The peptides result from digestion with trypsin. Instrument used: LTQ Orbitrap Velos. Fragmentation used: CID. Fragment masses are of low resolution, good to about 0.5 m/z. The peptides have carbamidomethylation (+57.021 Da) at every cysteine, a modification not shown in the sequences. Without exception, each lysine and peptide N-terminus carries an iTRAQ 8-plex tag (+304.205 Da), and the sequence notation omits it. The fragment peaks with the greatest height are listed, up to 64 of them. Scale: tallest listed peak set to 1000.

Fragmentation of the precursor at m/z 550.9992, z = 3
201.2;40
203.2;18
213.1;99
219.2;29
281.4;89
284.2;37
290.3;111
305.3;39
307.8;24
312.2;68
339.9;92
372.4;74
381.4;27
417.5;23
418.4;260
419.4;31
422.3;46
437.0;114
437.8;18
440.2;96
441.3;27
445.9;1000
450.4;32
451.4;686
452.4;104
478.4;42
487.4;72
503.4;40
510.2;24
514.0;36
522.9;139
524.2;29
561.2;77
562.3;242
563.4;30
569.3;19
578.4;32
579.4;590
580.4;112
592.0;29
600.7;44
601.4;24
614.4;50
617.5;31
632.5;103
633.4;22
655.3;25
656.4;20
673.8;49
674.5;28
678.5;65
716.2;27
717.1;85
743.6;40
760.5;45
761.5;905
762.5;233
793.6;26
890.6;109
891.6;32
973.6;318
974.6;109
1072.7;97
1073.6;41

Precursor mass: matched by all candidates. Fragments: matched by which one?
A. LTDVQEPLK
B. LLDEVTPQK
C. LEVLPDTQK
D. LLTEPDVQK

Answer: D
Totals of matched b and y ions: 3 for A, 8 for B, 7 for C and 16 for D.

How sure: secure, 99%
Ion assignments: 451.4 -> y1 +K | 579.4 -> y2 +Q | 290.3 -> y2++ | 678.5 -> y3 +V | 339.9 -> y3++ | 793.6 -> y4 +D | 890.6 -> y5 +P | 445.9 -> y5++ | 617.5 -> y8++ +LTE | 418.4 -> b1 +L | 632.5 -> b3 +LT | 761.5 -> b4 +E | 381.4 -> b4++ | 973.6 -> b6 +PD | 487.4 -> b6++ | 1072.7 -> b7 +V | 562.3 -> y2-NH3 | 437.0 -> y5-H2O++ | 614.4 -> b3-H2O | 503.4 -> a2 | 419.4 -> b1 M+1 | 452.4 -> y1 M+1 | 563.4 -> y2-NH3 M+1 | 580.4 -> y2 M+1 | 633.4 -> b3 M+1 | 762.5 -> b4 M+1 | 891.6 -> y5 M+1 | 974.6 -> b6 M+1 | 1073.6 -> b7 M+1